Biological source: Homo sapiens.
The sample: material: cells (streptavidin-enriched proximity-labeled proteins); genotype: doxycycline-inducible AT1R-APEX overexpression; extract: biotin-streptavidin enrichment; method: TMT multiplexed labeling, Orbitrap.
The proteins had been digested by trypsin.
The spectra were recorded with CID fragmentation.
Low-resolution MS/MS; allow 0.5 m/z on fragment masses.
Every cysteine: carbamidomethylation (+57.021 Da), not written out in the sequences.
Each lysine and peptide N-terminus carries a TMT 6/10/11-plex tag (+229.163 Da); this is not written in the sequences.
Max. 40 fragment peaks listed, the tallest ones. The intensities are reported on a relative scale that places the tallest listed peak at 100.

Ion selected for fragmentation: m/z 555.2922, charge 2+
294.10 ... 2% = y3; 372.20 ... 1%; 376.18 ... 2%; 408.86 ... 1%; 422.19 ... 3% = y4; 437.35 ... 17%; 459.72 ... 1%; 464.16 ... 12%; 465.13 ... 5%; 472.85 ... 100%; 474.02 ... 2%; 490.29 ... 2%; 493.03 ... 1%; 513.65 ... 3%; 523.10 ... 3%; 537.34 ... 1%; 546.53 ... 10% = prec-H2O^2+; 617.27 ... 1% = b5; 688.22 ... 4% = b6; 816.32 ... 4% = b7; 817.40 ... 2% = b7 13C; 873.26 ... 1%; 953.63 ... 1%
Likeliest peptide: AASSAAQGAF
Match confidence: fairly high
Chemical formula: C45[13C]4H77N12[15N]O16 | Theoretical neutral mass: 1108.5716 Da | Intensity explained: 15% | Cleavages seen: 3 of 9 | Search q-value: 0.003 | Organism: Homo sapiens | Residues whose order the peaks leave open: A1-A5, G8-F10